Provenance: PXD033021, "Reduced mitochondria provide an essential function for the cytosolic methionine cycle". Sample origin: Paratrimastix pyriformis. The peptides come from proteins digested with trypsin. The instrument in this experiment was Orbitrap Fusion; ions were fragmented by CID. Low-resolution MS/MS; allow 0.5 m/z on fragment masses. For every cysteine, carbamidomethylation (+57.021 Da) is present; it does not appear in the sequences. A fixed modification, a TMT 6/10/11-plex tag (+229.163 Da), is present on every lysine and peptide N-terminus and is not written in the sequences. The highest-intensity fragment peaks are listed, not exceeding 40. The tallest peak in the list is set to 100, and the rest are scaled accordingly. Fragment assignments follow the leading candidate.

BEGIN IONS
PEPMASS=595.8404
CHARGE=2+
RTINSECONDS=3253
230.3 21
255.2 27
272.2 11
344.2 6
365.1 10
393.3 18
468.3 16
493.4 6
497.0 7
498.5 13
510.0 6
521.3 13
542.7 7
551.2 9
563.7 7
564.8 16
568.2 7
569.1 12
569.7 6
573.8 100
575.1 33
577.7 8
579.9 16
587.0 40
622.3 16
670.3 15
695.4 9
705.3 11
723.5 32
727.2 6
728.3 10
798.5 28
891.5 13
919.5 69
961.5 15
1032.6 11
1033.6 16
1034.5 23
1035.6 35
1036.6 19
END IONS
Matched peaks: 272.2 y2; 468.3 y4; 670.3 y6; 798.5 y7; 393.3 b1; 521.3 b2; 622.3 b3; 723.5 b4; 919.5 b6; 255.2 y2-NH3; 365.1 a1; 493.4 a2; 695.4 a4; 587.0 p-H2O++
Match: YQTTPVPR
ID confidence: near certain
Runners-up: n/a
Elemental formula: C51[13C]4H88N13[15N]O15
Error: +0.4 ppm
Matched intensity: 42%
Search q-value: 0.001
From protein: Nitroreductase family protein (PAPYR_8717, A0ABQ8UFL9)
Position in protein: 72-79
Species: Paratrimastix pyriformis
Measured neutral mass: 1189.666 Da
Order not shown by the fragments: P5-V6, P7-R8